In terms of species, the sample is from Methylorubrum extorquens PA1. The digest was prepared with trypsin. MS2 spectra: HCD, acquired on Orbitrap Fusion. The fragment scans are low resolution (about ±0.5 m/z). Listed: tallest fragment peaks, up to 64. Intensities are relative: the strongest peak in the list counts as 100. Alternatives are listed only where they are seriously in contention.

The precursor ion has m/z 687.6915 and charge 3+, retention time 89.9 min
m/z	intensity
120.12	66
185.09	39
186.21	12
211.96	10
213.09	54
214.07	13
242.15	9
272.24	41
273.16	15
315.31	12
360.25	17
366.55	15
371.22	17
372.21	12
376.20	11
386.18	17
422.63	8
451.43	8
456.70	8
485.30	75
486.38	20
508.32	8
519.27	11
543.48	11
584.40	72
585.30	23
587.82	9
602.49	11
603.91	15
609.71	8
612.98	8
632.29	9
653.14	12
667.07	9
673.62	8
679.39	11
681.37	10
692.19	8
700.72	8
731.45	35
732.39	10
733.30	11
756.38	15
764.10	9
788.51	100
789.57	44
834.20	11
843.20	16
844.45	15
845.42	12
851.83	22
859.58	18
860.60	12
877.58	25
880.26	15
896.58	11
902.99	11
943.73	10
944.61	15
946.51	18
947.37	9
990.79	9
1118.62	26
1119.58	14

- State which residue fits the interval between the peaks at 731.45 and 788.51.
  The observed gap, 57.06, agrees with the residue mass of glycine (G), 57.02.

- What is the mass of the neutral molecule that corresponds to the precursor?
  M = (m/z − 1.00728) × 3 = 2060.053 Da.

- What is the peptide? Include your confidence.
  LVFPGGC(cam)LVGDSAGFVNVPR (prob. 99%)

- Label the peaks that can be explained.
  120.12 [immonium F] | 185.09 [a2] | 213.09 [b2] | 272.24 [y2] | 360.25 [b3] | 371.22 [y3] | 485.30 [y4] | 486.38 [y4 iso1] | 584.40 [y5] | 585.30 [y5 iso1] | 731.45 [y6] | 732.39 [y6 iso1] | 788.51 [y7] | 789.57 [y7 iso1] | 844.45 [b8] | 859.58 [y8] | 860.60 [y8 iso1] | 946.51 [y9] | 947.37 [y9 iso1] | 1118.62 [y11] | 1119.58 [y11 iso1]